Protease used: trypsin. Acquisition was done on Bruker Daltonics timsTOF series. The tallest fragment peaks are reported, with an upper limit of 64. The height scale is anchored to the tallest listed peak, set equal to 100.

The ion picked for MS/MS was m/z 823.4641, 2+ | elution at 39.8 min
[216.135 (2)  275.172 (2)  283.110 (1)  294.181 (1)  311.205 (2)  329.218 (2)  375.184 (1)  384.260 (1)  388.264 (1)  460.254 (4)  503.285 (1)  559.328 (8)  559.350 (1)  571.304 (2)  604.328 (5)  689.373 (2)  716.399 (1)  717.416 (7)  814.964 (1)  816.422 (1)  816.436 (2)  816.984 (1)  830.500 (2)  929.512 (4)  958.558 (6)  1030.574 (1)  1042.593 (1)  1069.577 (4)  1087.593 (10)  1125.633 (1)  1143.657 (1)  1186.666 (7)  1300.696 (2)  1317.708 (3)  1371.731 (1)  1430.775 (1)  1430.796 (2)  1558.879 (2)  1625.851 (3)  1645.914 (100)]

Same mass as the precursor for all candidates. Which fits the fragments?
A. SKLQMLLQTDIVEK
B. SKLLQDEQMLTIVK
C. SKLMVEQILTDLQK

Answer: C

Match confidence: 0.99
What each peak is:
| m/z | ion |
|---|---|
| 216.135 | b2 |
| 275.172 | y2 |
| 311.205 | b3-H2O |
| 329.218 | b3 |
| 460.254 | b4 |
| 503.285 | y4 |
| 559.328 | b5 |
| 604.328 | y5 |
| 717.416 | y6 |
| 814.964 | parent-NH3 2+ |
| 816.422 | b7 |
| 830.500 | y7 |
| 929.512 | b8 |
| 958.558 | y8 |
| 1042.593 | b9 |
| 1069.577 | y9-H2O |
| 1087.593 | y9 |
| 1125.633 | b10-H2O |
| 1143.657 | b10 |
| 1186.666 | y10 |
| 1300.696 | y11-NH3 |
| 1317.708 | y11 |
| 1371.731 | b12 |
| 1430.796 | y12 |
| 1558.879 | y13 |
| 1645.914 | parent |